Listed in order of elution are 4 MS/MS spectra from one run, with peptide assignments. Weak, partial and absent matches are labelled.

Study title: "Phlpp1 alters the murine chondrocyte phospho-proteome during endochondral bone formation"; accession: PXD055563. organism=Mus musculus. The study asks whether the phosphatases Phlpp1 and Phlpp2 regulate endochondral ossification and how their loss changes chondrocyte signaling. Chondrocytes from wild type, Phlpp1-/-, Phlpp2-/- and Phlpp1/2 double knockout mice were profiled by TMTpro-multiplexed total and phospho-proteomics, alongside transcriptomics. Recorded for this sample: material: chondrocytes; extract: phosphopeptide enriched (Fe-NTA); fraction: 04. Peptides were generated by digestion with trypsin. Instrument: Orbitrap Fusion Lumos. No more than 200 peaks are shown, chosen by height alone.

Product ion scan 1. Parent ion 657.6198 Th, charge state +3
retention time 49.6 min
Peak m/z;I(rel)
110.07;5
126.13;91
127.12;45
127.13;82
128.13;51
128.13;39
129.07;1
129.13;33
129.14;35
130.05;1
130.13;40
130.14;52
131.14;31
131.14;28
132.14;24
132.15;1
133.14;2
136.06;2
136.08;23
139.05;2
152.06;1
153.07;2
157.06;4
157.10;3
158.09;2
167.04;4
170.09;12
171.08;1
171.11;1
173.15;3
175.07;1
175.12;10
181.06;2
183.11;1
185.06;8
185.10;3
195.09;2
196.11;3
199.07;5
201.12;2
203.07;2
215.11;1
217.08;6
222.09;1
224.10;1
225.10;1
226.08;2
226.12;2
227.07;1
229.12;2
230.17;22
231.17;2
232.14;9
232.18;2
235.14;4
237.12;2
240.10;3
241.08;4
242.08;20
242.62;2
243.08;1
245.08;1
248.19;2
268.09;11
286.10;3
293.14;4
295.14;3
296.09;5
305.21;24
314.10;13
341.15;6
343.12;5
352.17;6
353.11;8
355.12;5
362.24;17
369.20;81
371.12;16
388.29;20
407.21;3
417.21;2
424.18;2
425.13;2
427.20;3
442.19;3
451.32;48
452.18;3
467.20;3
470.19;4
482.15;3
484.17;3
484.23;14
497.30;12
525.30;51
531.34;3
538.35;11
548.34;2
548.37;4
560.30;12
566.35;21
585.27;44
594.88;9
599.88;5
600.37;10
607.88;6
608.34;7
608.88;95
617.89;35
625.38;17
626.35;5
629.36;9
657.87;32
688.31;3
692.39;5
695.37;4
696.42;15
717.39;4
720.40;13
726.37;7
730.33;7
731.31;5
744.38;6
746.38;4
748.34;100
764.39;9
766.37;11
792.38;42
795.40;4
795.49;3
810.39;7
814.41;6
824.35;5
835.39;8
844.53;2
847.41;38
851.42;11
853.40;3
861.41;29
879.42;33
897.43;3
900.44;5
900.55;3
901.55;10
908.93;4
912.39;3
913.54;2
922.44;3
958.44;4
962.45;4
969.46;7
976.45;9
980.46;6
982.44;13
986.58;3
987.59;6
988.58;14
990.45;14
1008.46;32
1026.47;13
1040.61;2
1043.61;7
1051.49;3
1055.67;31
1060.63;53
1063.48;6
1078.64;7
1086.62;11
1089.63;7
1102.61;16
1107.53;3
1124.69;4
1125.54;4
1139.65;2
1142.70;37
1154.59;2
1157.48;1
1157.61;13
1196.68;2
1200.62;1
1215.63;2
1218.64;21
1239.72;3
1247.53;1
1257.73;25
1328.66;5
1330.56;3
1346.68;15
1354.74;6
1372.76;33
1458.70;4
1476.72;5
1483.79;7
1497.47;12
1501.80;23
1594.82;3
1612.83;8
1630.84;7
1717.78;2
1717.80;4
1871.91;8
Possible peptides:
* (+304.21)-GYTS(+79.97)DSEVYTDHGR (confidence 95%)
Peak annotations:
imm(H)	110.07
reporter ion	126.13
reporter ion	127.12
reporter ion	127.13
reporter ion	128.13
reporter ion	128.13
reporter ion	129.13
reporter ion	129.14
reporter ion	130.13
reporter ion	130.14
reporter ion	131.14
reporter ion	131.14
reporter ion	132.14
reporter ion	132.15
reporter ion	133.14
imm(Y)	136.08
y1-NH3	158.09
y1	175.12
y3++	185.10
y2-NH3	215.11
y2	232.14
y4++	242.62
y5++	293.14
intact tag	305.21
y3-NH3	352.17
b1	362.24
y3	369.20
y4-NH3	467.20
y4	484.23
a2	497.30
b2	525.30
y5	585.27
b3-H2O	608.34
b3	626.35
b4-H3PO4	695.37
y6-H2O	730.33
y6-NH3	731.31
y6	748.34
b5-H3PO4	810.39
y7	847.41
b6-H3PO4	897.43
y8-H2O	958.44
y8	976.45
b7-H3PO4	1026.47
y9	1063.48
b8-H3PO4	1125.54
y11-H3PO4	1247.53

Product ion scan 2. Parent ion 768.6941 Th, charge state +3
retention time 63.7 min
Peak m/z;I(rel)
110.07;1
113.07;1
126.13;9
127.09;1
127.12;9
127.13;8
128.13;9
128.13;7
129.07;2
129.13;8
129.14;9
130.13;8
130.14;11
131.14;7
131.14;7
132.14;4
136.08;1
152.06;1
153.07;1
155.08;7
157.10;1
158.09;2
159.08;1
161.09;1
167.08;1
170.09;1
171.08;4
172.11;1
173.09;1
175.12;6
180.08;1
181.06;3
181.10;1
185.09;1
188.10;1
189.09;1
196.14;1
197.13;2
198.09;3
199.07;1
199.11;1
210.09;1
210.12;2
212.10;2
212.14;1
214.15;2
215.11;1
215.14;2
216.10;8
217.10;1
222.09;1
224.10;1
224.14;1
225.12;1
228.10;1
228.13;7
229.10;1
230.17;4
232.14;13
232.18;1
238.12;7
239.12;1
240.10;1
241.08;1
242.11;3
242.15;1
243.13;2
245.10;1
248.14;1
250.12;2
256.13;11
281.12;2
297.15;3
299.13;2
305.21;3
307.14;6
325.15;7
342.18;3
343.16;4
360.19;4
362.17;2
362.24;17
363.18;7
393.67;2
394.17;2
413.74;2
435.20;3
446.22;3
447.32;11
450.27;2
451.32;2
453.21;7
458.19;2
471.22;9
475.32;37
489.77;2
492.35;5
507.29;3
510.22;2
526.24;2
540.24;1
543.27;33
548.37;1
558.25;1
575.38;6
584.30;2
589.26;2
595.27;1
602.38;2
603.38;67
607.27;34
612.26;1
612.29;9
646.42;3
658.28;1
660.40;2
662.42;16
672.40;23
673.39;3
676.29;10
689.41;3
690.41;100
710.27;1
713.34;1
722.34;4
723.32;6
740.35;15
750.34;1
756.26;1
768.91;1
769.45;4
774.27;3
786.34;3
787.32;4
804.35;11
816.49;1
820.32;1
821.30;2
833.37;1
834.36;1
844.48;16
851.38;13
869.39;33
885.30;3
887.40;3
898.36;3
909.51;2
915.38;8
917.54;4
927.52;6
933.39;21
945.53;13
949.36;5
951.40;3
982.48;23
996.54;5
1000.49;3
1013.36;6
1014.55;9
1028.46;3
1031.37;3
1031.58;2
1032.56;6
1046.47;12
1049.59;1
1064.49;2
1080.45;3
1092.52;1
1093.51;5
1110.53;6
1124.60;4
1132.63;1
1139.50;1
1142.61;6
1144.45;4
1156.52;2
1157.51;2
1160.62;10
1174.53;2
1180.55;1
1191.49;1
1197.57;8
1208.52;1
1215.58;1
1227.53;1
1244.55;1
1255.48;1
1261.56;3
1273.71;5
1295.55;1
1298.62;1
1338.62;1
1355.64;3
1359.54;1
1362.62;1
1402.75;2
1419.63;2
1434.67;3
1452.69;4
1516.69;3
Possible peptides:
* (+304.21)-GIQSPGTSQIEQS(+79.97)PM(+15.99)MGR (confidence 90%)
* (+304.21)-GIQSPGTSQIEQS(+79.97)PMM(+15.99)GR (confidence 5%)
Positional isomers that this scan does not fully resolve.
Peak annotations for the leading candidate:
reporter ion	126.13
int PG-CO	127.09
reporter ion	127.12
reporter ion	127.13
reporter ion	128.13
reporter ion	128.13
reporter ion	129.13
reporter ion	129.14
reporter ion	130.13
reporter ion	130.14
reporter ion	131.14
reporter ion	131.14
reporter ion	132.14
int PG	155.08
int SP-CO	157.10
y1-NH3	158.09
int GT	159.08
int TS-CO	161.09
int SP-H2O	167.08
int TS-H2O	171.08
y1	175.12
int SP	185.09
int QS-CO	188.10
int TS	189.09
int QS-H2O	198.09
int IQ-CO	214.15
y2-NH3	215.11
int IE-CO	215.14
int QS	216.10
int PM(+15.99)-CO	217.10
int SPG-H2O	224.10
int IE-H2O	225.12
y2	232.14
int PGT-H2O	238.12
int PGT-H2O M+1	239.12
int SPG	242.11
int IQ	242.15
int IE	243.13
int PM(+15.99)	245.10
int PGT	256.13
intact tag	305.21
int SPGT	343.16
b1	362.24
y3	363.18
y4-CH4SO	446.22
a2	447.32
int PGTSQ	471.22
b2	475.32
y4	510.22
y5-CH4SO	543.27
a3	575.38
int PGTSQI	584.30
b3	603.38
y5	607.27
a4	662.42
b4-H2O	672.40
b4-NH3	673.39
y6-H3PO4	676.29
b4	690.41
y6-CH4SO	710.27
y6-H2O	756.26
y6	774.27
y7-H3PO4	804.35
a6	816.49
b6	844.48
y7-NH3	885.30
y16++	915.38
a7	917.54
b7-H2O	927.52
y8-H3PO4	933.39
b7	945.53
y8-H2O	1013.36
b8-H2O	1014.55
y8	1031.37
b8	1032.56
y9-H3PO4	1046.47
y9-CH4SO	1080.45
a9	1132.63
b9-H2O	1142.61
y9	1144.45
b9	1160.62
y10-H3PO4	1174.53
y10-NH3	1255.48
y11-H3PO4	1261.56
b10	1273.71
y11-CH4SO	1295.55
y11	1359.54
y12-H3PO4	1362.62
b11	1402.75
y13-H3PO4	1419.63
y14-H3PO4	1516.69

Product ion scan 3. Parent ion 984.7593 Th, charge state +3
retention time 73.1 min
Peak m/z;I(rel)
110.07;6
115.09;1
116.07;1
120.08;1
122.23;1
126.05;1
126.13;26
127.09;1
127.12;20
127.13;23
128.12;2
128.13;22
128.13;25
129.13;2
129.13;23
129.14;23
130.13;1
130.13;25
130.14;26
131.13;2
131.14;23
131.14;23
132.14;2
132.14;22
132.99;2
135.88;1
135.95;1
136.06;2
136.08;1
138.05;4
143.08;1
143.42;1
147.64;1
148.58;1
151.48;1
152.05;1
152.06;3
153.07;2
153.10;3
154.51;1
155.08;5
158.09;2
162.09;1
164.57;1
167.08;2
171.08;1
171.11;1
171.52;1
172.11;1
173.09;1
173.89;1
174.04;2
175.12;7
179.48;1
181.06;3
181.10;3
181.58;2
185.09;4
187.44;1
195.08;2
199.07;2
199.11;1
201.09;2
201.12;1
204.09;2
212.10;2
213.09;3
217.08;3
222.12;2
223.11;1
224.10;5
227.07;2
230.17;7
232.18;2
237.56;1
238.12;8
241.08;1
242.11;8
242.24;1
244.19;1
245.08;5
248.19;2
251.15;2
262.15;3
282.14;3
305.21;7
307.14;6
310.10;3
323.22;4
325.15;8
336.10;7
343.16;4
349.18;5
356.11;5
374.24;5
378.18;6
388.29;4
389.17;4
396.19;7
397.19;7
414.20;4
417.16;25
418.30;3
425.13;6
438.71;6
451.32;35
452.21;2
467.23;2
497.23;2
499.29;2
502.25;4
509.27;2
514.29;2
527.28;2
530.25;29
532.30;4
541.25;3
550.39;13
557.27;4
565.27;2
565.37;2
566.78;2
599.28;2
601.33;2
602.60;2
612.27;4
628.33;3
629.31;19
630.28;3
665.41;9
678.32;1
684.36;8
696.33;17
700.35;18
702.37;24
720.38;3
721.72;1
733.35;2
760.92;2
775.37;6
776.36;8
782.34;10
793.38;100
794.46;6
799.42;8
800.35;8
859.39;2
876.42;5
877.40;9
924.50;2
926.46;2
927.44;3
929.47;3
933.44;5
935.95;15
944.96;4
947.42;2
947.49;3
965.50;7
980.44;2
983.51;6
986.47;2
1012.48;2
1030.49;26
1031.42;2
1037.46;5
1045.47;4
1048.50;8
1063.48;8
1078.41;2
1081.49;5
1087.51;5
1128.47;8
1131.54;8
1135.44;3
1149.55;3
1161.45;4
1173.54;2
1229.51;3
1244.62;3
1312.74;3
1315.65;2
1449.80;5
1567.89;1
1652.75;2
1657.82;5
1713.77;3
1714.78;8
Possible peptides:
* (+304.21)-S(+79.97)GTSTPTT(+79.97)PGSTAITPGT(+79.97)PPSYSSR (confidence 55%)
* (+304.21)-S(+79.97)GTSTPT(+79.97)TPGSTAITPGT(+79.97)PPSYSSR (confidence 15%)
* (+304.21)-S(+79.97)GTST(+79.97)PTTPGSTAITPGT(+79.97)PPSYSSR (confidence 10%)
* (+304.21)-S(+79.97)GTS(+79.97)TPTTPGSTAITPGT(+79.97)PPSYSSR (confidence 10%)
Positional isomers that this scan does not fully resolve.
Peak annotations for the leading candidate:
reporter ion	126.13
reporter ion	127.12
reporter ion	127.13
reporter ion	128.12
reporter ion	128.13
reporter ion	128.13
reporter ion	129.13
reporter ion	129.13
reporter ion	129.14
reporter ion	130.13
reporter ion	130.14
reporter ion	131.13
reporter ion	131.14
reporter ion	131.14
reporter ion	132.14
reporter ion	132.14
imm(Y)	136.08
y1-NH3	158.09
y1	175.12
int PGS-H2O	224.10
int PGS	242.11
y2	262.15
int PPS	282.14
intact tag	305.21
int T(+79.97)PG	336.10
int PGST	343.16
y3	349.18
y7++	397.19
int PGSTA	414.20
y8-H3PO4++	438.71
y9-H3PO4++	467.23
int PGSTAI	527.28
b3-H3PO4	532.30
y5	599.28
b3-H2O	612.27
b3	630.28
y6-H2O	678.32
y6	696.33
b5-H3PO4	720.38
y7-H2O	775.37
y7-NH3	776.36
y7	793.38
b5-H2O	800.35
y8-H3PO4	876.42
y9-H3PO4	933.44
y10-H3PO4	1030.49
y9	1031.42
y10	1128.47
y11-H3PO4	1131.54
y11	1229.51
y12-H3PO4	1244.62
y13-H3PO4	1315.65
y17-H3PO4	1657.82

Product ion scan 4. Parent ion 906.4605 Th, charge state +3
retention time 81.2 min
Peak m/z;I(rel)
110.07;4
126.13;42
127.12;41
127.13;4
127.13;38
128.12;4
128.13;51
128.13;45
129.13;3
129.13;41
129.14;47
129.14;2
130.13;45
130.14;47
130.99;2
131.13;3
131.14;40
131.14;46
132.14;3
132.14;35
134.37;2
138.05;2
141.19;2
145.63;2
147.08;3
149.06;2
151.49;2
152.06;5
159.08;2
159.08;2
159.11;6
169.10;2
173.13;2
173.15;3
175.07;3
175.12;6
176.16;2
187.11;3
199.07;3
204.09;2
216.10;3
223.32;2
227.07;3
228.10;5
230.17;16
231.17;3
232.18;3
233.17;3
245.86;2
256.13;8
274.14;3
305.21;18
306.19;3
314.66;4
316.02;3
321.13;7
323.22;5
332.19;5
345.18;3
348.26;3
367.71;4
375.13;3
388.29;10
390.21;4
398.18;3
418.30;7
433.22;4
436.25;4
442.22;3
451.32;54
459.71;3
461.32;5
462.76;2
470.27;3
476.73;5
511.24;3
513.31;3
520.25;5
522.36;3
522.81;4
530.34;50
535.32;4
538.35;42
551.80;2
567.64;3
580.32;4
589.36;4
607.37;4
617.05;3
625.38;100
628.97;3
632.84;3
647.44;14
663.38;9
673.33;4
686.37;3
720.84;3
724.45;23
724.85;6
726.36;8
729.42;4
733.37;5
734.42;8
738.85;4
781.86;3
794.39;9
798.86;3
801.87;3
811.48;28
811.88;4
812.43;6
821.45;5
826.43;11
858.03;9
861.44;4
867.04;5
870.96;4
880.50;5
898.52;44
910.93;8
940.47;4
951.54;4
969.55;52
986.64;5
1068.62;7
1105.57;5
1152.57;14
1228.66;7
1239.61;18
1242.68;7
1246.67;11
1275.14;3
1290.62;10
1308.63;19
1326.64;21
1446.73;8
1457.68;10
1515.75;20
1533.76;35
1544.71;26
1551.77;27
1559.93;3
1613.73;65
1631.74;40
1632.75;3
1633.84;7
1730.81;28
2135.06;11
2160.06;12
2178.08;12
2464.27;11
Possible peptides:
* (+304.21)-RS(+79.97)PSASSLSSMSSVASSVSSK(+304.21) (confidence 98%)
Peak annotations:
reporter ion	126.13
reporter ion	127.12
reporter ion	127.13
reporter ion	127.13
reporter ion	128.12
reporter ion	128.13
reporter ion	128.13
reporter ion	129.13
reporter ion	129.13
reporter ion	129.14
reporter ion	129.14
reporter ion	130.13
reporter ion	130.14
reporter ion	131.13
reporter ion	131.14
reporter ion	131.14
reporter ion	132.14
reporter ion	132.14
int SS-CO	147.08
int SA	159.08
int SV-CO	159.11
int SV-H2O	169.10
int SS	175.07
int SV	187.11
int PSA	256.13
int SSV	274.14
intact tag	305.21
b2++	314.66
int SSVA	345.18
b5-H2O++	433.22
b5++	442.22
y1	451.32
b1	461.32
b6-H2O++	476.73
b7-H2O++	520.25
b2-H3PO4	530.34
y2	538.35
b9-H3PO4++	580.32
y3-H2O	607.37
y3	625.38
y4	724.45
b12++	781.86
b4-H2O	794.39
y5	811.48
b15-H3PO4++	861.44
y6-H2O	880.50
y6	898.52
y7-H2O	951.54
y7	969.55
y8	1068.62
b8-H2O	1152.57
b9-H2O	1239.61
y10	1242.68
b10-H3PO4	1246.67
b10-H2O	1326.64
b11-H2O	1457.68
b12-H2O	1544.71
b13-H3PO4	1551.77
b13-H2O	1631.74
b13-H2O M+1	1632.75
b14-H2O	1730.81